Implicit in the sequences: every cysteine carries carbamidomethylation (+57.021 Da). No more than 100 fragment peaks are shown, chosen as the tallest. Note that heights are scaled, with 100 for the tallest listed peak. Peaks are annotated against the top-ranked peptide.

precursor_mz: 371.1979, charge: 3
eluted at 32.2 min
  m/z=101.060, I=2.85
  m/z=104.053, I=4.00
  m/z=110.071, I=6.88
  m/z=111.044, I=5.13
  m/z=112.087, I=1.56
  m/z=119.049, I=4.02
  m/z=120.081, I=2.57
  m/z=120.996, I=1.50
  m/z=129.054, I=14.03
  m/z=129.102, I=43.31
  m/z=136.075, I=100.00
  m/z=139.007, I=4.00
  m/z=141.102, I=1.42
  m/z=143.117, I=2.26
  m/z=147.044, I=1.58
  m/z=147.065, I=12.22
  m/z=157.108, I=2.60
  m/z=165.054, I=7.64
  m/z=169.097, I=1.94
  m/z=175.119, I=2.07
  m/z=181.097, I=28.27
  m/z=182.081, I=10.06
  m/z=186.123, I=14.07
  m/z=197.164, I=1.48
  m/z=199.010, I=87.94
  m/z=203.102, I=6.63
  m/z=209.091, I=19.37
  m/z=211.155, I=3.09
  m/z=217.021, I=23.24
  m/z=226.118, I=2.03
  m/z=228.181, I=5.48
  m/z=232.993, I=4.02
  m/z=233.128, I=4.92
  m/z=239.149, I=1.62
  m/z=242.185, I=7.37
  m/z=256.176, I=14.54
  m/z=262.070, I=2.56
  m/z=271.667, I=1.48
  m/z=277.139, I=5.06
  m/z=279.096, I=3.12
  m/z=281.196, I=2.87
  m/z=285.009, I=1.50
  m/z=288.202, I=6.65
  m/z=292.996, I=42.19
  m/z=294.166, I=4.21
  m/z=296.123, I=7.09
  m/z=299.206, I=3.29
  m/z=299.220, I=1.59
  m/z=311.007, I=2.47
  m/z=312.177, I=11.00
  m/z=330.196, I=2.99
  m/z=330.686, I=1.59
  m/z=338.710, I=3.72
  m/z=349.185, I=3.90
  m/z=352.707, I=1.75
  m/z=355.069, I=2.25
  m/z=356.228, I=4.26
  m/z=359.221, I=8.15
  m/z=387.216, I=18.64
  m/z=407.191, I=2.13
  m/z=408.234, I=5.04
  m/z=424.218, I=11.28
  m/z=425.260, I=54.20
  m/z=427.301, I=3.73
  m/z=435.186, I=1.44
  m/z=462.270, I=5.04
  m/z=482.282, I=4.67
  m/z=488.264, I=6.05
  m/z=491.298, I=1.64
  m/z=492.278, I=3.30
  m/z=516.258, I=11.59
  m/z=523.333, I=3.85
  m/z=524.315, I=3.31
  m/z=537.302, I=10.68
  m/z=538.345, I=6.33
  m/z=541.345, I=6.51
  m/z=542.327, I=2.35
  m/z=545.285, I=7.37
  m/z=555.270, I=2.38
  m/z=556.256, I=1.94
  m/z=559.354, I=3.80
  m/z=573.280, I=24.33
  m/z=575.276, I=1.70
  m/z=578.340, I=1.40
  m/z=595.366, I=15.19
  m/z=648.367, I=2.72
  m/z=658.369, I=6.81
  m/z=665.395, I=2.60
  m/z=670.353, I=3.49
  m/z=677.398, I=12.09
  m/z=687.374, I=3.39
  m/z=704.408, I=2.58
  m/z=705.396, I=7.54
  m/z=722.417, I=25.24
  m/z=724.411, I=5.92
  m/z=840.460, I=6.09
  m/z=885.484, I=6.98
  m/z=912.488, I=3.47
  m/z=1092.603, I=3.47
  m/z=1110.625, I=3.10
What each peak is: 182.081 [y1 +Y]; 296.123 [y2 +N]; 424.218 [y3 +K]; 537.302 [y4 +I]; 665.395 [y5 +K]; 722.417 [y6 +G]; 885.484 [y7 +Y]; 575.276 [b5]; 279.096 [y2-NH3]; 407.191 [y3-NH3]; 648.367 [y5-NH3]; 705.396 [y6-NH3]; 209.091 [b2-H2O]; 670.353 [b6-H2O]; 912.488 [b8-H2O]; 299.206 [int GKI]; 349.185 [int YGK]; 356.228 [int IKN]; 427.301 [int GKIK]; 462.270 [int YGKI]; 136.075 [Y immonium]
Sequences that fit: {"EPYGKIKNY": "99%"}
Modifications: none
Chemical formula: C52H78N12O15
Monoisotopic mass: 1110.5710 Da
Mass error: +0.8 ppm
Precursor neutral mass: 1110.572 Da

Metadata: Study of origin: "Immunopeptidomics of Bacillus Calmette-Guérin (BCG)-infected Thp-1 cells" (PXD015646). The sample: organism: Homo sapiens infected with Mycobacterium bovis BCG; strain: THP-1; material: macrophage-like cells (PMA-differentiated); treatment: infection with BCG-GFP; extract: HLA class I-bound peptides (W6/32 immunoprecipitation); fraction: pooled odd HPLC fractions. Enzyme: none (no digestion step). MS instrument: Orbitrap Fusion Lumos.